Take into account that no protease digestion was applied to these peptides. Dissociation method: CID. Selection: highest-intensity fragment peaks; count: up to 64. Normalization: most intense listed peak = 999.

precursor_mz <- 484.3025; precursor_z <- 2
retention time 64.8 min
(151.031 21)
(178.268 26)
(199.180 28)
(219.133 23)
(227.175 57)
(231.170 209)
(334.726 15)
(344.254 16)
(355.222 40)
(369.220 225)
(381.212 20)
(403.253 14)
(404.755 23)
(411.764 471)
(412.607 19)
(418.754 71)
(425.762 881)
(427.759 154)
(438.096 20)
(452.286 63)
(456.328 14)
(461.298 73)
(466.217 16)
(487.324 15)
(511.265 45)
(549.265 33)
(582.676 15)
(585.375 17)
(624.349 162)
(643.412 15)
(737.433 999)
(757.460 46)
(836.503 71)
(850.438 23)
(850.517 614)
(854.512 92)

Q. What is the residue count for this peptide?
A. 8 residues.

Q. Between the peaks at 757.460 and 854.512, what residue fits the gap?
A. The peaks are 97.052 apart, matching proline (P) with residue mass 97.053.

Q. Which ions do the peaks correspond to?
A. 231.170 y2+, 344.254 y3+, 757.460 y6+, 854.512 y7+, 427.759 y7++, 511.265 b4+, 624.349 b5+, 737.433 b6+, 369.220 b6++, 850.517 b7+, 425.762 b7++, 199.180 internal IL-CO, 227.175 internal IL

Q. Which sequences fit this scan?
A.
- IPYHILIV: very strong, 99%

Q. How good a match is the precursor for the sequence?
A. Calculated m/z: 484.3024; error: +0.2 ppm.

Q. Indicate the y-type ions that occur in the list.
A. y2, y3, y6 and y7.

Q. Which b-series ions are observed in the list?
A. b4, b5, b6 and b7.